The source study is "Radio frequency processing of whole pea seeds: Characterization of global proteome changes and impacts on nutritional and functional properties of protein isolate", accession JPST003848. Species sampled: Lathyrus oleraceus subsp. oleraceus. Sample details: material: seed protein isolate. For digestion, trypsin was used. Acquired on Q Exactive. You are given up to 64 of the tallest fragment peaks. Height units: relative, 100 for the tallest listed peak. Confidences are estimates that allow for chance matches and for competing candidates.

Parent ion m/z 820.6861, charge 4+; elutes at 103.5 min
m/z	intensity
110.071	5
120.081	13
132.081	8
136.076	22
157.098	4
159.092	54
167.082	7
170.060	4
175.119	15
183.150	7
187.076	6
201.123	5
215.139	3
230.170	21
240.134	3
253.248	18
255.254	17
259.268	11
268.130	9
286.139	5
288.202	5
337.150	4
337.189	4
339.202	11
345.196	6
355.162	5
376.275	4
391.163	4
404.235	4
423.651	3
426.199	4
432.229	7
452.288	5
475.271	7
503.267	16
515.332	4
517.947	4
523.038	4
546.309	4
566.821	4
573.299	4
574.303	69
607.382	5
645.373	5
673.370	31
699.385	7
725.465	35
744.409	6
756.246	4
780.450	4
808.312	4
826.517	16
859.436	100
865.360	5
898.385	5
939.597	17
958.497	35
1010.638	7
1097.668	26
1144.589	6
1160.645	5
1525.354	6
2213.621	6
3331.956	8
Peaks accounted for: 175.119 -> y(1) +R, 515.332 -> y(4) +QLV, 725.465 -> y(6) +PL, 826.517 -> y(7) +T, 939.597 -> y(8) +L, 1010.638 -> y(9) +A, 1097.668 -> y(10) +S, 345.196 -> b(1) +[TMT6plex]-D, 432.229 -> b(2) +S, 503.267 -> b(3) +A, 574.303 -> b(4) +A, 673.370 -> b(5) +V, 744.409 -> b(6) +A, 859.436 -> b(7) +D, 958.497 -> b(8) +V, 1144.589 -> b(9) +W, 404.235 -> a(2), 475.271 -> a(3), 546.309 -> a(4), 645.373 -> a(5), 201.123 -> internal LS, 215.139 -> internal LT, 286.139 -> internal VAD, 339.202 -> internal PLQ, 391.163 -> internal AFDG, 452.288 -> internal PLQL, 120.081 -> imm(F), 136.076 -> imm(Y), 159.092 -> imm(W), 230.170 -> cleaved tag
Sequence: [TMT6plex]-DSAAVADVWPSTSAFDGYLSALTPLQLVR (confidence 0.98)
Formula: C146[13C]4H232N35[15N]O46
Calculated monoisotopic mass: 3278.7026 Da
Share of listed intensity explained: 74%
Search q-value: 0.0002
From protein: TBCC domain-containing protein 1 (KIW84_032380, A0A9D5B257)
Protein positions: 144-172
Order not shown by the fragments: P10-L19, P24-L25, Q26-V28